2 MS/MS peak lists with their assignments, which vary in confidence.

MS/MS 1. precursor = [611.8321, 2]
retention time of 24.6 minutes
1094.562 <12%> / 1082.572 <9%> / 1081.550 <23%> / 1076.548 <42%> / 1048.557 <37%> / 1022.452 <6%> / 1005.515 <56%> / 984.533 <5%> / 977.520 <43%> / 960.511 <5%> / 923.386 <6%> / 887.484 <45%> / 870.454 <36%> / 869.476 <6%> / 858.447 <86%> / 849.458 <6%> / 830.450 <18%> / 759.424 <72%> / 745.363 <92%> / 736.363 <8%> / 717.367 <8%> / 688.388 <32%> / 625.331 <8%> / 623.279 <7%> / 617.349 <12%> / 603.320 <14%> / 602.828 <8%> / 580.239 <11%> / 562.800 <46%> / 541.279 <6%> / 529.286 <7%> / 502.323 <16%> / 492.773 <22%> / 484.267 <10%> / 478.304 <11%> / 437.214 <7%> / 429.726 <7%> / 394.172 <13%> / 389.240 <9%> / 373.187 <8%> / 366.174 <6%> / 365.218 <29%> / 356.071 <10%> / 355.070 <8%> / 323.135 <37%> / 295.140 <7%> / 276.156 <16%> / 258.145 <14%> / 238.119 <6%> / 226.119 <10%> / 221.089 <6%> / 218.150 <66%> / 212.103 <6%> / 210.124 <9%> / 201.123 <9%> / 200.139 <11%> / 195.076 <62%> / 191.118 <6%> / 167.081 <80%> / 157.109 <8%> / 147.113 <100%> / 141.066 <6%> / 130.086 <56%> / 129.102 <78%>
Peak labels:
147.113 → y(1)
745.363 → b(6)
858.447 → b(7)
129.102 → y(1)-H2O
218.150 → y(2)
130.086 → y(1)-NH3
1005.515 → b(8)
977.520 → a(8)
1076.548 → b(9)
1048.557 → y(9)-H2O
365.218 → y(3)
830.450 → a(7)
603.320 → precursor-NH3^2+
200.139 → y(2)-H2O
478.304 → y(4)
201.123 → y(2)-NH3
373.187 → b(6)^2+
602.828 → precursor-H2O^2+
717.367 → a(6)
429.726 → b(7)^2+
529.286 → b(4)
Leading candidate: RPFQSEIFAK [0.50]; RPFQSELFAK [0.50]
Mass alone cannot separate the I and L versions.

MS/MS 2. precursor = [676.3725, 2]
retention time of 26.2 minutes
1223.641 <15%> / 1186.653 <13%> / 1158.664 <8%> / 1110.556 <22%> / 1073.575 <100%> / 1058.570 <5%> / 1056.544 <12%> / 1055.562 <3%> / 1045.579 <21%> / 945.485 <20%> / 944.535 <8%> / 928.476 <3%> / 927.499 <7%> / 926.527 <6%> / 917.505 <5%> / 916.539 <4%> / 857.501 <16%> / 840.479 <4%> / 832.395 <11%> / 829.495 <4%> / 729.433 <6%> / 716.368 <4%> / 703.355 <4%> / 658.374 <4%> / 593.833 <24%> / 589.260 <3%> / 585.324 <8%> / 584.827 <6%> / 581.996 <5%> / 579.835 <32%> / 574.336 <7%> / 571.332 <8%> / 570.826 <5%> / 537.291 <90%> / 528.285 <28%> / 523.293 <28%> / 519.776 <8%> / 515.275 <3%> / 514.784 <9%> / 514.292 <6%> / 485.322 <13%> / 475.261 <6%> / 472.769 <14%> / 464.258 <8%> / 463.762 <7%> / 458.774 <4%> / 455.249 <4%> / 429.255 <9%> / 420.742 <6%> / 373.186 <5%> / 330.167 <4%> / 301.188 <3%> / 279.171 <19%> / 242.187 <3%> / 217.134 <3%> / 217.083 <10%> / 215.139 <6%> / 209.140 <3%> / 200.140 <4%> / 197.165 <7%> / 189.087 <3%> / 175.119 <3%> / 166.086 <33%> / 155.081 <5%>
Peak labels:
1073.575 → b(9)
537.291 → b(9)^2+
166.086 → y(1)
528.285 → b(9)-H2O^2+
593.833 → b(10)^2+
1110.556 → y(9)
1045.579 → a(9)
279.171 → y(2)
857.501 → b(7)
1223.641 → y(10)
472.769 → b(8)^2+
1186.653 → b(10)
485.322 → b(4)
1056.544 → b(9)-NH3
217.083 → SE internal
429.255 → b(7)^2+
1158.664 → a(10)
464.258 → b(8)-NH3^2+
944.535 → b(8)
585.324 → b(10)-NH3^2+
463.762 → b(8)-H2O^2+
927.499 → b(8)-NH3
729.433 → b(6)
420.742 → b(7)-NH3^2+
926.527 → b(8)-H2O
584.827 → b(10)-H2O^2+
373.186 → PFQ internal
330.167 → SEI internal
840.479 → b(7)-NH3
916.539 → a(8)
589.260 → PFQSE internal
189.087 → SE-CO internal
1055.562 → b(9)-H2O
242.187 → b(2)
Leading candidate: KLSRPFQSEIF [0.99]
Mass error: +0.6 ppm
Source protein: Mitogen-activated protein kinase 13 (MAPK13, O15264)

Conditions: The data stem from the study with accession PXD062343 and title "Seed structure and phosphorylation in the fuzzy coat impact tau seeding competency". Sample species: Homo sapiens. The study asks how tau filament core structure and phosphorylation of the disordered fuzzy coat affect tau seeding in primary neurons and mice. For the proteomics part, tau was phosphorylated in vitro with single kinases (CK1 delta, GSK3 beta, SAPK4) or a combination of all three. Excised gel bands were analysed by LC-MS/MS to map phosphorylation sites against untreated tau, with one run per treatment. In vitro kinase reaction (2.5 h, 30 °C); SDS-PAGE band excised, reduced, alkylated, in-gel trypsin digest; nano C18 LC (30 min gradient) on Orbitrap Exploris 480, DDA with HCD; phosphosite search with Proteome Discoverer. Sample details: treatment: GSK3 beta + SAPK4 (MAPK13) + CK1 delta kinases. Proteins were subjected to digestion with trypsin. The fragmentation method was HCD, and the measurements were made on Orbitrap Exploris 480.